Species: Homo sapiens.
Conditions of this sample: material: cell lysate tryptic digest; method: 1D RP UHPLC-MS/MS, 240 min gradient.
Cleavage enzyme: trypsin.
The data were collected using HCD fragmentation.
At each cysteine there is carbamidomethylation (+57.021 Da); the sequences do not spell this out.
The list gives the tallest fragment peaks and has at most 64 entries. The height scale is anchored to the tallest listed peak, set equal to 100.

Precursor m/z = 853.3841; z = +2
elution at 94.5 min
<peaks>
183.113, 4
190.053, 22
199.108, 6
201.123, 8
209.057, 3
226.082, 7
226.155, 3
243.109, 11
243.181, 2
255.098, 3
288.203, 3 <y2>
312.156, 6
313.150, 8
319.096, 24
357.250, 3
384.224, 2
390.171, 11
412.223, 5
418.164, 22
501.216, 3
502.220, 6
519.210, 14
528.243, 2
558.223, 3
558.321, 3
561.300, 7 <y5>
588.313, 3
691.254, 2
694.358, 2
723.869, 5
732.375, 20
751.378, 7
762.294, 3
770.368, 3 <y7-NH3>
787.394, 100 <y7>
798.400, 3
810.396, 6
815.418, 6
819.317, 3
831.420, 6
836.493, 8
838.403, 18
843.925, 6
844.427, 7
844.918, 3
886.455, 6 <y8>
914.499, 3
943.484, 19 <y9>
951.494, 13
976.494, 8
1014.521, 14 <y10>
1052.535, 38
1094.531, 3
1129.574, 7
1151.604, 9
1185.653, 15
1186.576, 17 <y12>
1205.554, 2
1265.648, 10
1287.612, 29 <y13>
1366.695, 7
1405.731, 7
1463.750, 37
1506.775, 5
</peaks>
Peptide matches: {"(+43.01)-M(+15.99)EVTGDAGVPESGEIR": "confident"}
PTMs: carbamylation on the N-terminus and oxidation on M1
Elemental formula: C68H112N20O29S
Error: -5.2 ppm
Share of listed intensity explained: 30%
Neutral mass: 1704.754 Da